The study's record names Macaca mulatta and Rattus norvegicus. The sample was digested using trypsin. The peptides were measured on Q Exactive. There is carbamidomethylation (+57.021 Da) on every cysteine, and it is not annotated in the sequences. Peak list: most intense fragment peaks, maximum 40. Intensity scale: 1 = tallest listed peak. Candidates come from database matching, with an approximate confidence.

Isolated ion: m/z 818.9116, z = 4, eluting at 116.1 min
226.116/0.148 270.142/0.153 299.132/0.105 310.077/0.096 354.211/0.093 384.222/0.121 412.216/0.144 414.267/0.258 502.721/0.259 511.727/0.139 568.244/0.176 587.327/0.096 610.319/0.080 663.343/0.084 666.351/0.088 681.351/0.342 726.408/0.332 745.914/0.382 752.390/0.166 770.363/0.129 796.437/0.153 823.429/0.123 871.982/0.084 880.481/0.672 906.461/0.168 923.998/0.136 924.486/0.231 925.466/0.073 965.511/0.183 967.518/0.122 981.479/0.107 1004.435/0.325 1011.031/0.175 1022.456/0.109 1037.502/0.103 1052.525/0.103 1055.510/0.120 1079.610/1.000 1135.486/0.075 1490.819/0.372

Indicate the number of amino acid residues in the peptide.
The peptide is 33 residues long.

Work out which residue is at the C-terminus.
Lysine, symbol K.

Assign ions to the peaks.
{"414.267": "y4+", "726.408": "y7+", "1079.610": "y10+", "1490.819": "y14+", "745.914": "y14++", "796.437": "y15++", "880.481": "y17++", "587.327": "y17+++", "923.998": "y18++", "967.518": "y19++", "1011.031": "y20++", "310.077": "b3+", "1022.456": "b11+", "610.319": "b7-H3PO4+", "681.351": "b8-H3PO4+", "752.390": "b9-H3PO4+", "823.429": "b10-H3PO4+", "1004.435": "b11-H2O+", "1055.510": "b12-H3PO4+", "1135.486": "b12-H2O+", "226.116": "PQ internal", "270.142": "PAT internal", "299.132": "PSN internal", "354.211": "PQK internal", "412.216": "PSNI internal", "666.351": "PQKPSQ internal"}

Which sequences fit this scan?
#1 AAS(ph)PLSTAAATMVSSSPATPSNIPQKPSQPVAK, probability 90%

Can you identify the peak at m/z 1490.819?
That's y14+ at m/z 1490.819, in other words the last 14 residues (PSNIPQKPSQPVAK), charge 1+.

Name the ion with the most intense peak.
The peak at m/z 1079.610 is the ion y10+, which here means the last 10 residues (PQKPSQPVAK), charge 1+.

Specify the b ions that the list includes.
b3 and b11.

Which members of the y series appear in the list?
y4, y7, y10, y14, y15, y17, y18, y19 and y20.